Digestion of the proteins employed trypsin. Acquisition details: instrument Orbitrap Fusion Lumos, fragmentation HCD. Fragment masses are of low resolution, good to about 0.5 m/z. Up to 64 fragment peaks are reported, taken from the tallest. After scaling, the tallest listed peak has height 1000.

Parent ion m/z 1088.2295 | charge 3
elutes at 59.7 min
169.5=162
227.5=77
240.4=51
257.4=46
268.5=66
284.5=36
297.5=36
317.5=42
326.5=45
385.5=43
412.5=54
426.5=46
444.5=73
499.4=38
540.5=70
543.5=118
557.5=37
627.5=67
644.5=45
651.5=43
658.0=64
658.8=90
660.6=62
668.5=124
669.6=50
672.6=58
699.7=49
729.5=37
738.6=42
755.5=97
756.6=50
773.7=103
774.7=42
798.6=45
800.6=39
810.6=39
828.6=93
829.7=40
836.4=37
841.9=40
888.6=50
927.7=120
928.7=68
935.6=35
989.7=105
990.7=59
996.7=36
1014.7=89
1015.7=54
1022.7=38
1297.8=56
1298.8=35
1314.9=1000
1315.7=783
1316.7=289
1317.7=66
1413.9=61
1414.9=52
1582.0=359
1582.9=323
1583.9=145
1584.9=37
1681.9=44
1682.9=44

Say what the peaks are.
1314.9 y12; 1315.7 y12+i; 1582.0 y15; 1582.9 y15+i; 927.7 b9; 543.5 b5; 989.7 y9; 773.7 y7; 755.5 y7-18; 828.6 b8; 1014.7 b10; 444.5 b4; 928.7 b9+i; 660.6 y6; 1413.9 y13; 990.7 y9+i; 672.6 b6; 1297.8 b13; 1015.7 b10+i; 1414.9 y13+i; 888.6 y8; 756.6 y7-18+i; 426.5 b4-18; 644.5 a6; 1681.9 b16; 1682.9 b16+i; 317.5 y3; 774.7 y7+i; 829.7 b8+i; 800.6 a8; 810.6 b8-18; 729.5 b7; 996.7 b10-18; 1298.8 b13+i

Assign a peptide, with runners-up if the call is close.
(+42.01)-SGKEVEGVVSPADQQQPAVPEVTDITLEAAR 99%

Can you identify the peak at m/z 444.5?
The ion observed at m/z 444.5 is b4. It represents the first 4 residues (SGKE), charge 1+.

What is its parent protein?
69 kDa paraflagellar rod protein (PFRA, P22225), residues 2 to 32.